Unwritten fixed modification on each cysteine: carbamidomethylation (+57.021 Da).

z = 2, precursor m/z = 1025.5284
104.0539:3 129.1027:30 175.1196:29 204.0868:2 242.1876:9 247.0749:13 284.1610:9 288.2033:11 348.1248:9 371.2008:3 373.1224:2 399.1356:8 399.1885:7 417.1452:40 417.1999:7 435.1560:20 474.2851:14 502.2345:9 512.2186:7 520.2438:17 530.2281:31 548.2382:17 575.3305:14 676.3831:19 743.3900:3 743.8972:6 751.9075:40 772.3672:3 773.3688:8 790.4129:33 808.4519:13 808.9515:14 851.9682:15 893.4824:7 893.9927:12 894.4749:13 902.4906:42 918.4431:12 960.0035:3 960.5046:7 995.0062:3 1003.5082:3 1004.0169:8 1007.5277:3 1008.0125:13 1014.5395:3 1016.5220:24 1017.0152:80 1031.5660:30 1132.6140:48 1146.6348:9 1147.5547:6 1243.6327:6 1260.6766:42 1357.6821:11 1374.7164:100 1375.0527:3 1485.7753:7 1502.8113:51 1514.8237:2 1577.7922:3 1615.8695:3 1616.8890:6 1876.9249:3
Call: MDTSIKNQTQLNTTWLR (0.99)
PTMs: none; Precursor error: +5.3 ppm; Source protein: Pseudouridylate synthase 7 homolog (PUS7, Q96PZ0); Taxon: Homo sapiens
Identified fragments: 175.12 = y_1 | 288.20 = y_2 | 474.29 = y_3 | 575.33 = y_4 | 676.38 = y_5 | 790.41 = y_6 | 1031.57 = y_8 | 1132.61 = y_9 | 1260.68 = y_10 | 1374.72 = y_11 | 1502.81 = y_12 | 751.91 = y_12++ | 808.45 = y_13++ | 851.97 = y_14++ | 902.49 = y_15++ | 960.00 = y_16++ | 247.07 = b_2 | 348.12 = b_3 | 435.16 = b_4 | 548.24 = b_5 | 918.44 = b_8 | 1147.55 = b_10 | 1014.54 = y_8-NH3 | 1243.63 = y_10-NH3 | 1357.68 = y_11-NH3 | 1485.78 = y_12-NH3 | 743.39 = y_12-NH3++ | 893.48 = y_15-H2O++ | 417.15 = b_4-H2O | 530.23 = b_5-H2O | 772.37 = b_7-H2O | 520.24 = a_5 | 1016.52 = p-H2O++ | 1017.02 = p-NH3++ | 242.19 = internal-IK | 417.20 = internal-DTSI | 104.05 = imm M | 808.95 = y_13++ 13C | 960.50 = y_16++ 13C

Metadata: Biological source: Homo sapiens. Conditions of this sample: extract: whole proteome; method: triplex SILAC (light/medium/heavy), basic reversed-phase fractionation, Q Exactive; silac mix: light DMSO, medium lenalidomide 1 uM, heavy lenalidomide 10 uM; fraction: 12. Cleavage enzyme: trypsin. Method used for fragmentation: HCD.